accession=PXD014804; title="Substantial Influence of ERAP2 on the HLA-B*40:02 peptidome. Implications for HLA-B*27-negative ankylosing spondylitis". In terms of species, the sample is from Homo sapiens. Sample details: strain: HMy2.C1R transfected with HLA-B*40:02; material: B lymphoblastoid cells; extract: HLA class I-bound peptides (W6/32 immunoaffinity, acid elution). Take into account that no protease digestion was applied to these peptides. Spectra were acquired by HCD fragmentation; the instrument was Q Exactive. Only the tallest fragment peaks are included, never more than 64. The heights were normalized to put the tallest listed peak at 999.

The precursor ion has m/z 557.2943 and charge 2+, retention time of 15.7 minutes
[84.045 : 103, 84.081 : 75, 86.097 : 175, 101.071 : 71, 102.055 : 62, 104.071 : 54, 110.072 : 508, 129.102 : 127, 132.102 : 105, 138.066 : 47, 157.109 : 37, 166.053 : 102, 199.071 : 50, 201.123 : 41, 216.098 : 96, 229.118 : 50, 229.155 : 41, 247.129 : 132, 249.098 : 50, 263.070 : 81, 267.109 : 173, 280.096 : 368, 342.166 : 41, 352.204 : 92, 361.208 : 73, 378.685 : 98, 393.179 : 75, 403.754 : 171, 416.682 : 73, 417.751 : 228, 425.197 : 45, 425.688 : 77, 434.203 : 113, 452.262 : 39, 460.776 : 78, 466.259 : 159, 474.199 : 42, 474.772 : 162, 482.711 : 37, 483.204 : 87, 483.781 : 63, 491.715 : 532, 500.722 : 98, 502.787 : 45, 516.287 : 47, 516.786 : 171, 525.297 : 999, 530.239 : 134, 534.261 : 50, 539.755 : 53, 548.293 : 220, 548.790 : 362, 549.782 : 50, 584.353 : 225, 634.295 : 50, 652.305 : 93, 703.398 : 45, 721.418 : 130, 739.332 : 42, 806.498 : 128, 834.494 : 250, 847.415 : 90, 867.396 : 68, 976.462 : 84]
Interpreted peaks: {"y1": 166.05, "y2": 280.10, "y3": 393.18, "y4": 530.24, "b5": 584.35, "b6++": 361.21, "b7": 834.49, "b7++": 417.75, "b8++": 474.77, "y2-CH4SO": 216.10, "y2-NH3": 263.07, "b6-H2O": 703.40, "b6-H2O++": 352.20, "b8-NH3++": 466.26, "a7": 806.50, "precursor-CH4SO++": 525.30, "precursor-H2O++": 548.29, "Imm-E-H2O": 84.05, "Imm-K-NH3": 84.08, "Imm-L/I": 86.10, "Imm-E": 102.06, "Imm-H": 110.07}
Proposed sequence: REIGKHINM[+15.9949]
Conf.: firm
Modified residues: oxidation on M9 | Precursor error: -1.8 ppm | Bonds covered: 4 of 8 | Protein match: U5 small nuclear ribonucleoprotein 200 kDa helicase (SNRNP200, O75643) | Observed mass: 1112.574 Da
Looks chimeric with: HEKQESQDL, 2+, precursor 557.26. Ions: y1 132.10, y2 247.13, b2 267.11, b5 652.31, b6 739.33, y7 847.42, b7 867.40, y8 976.46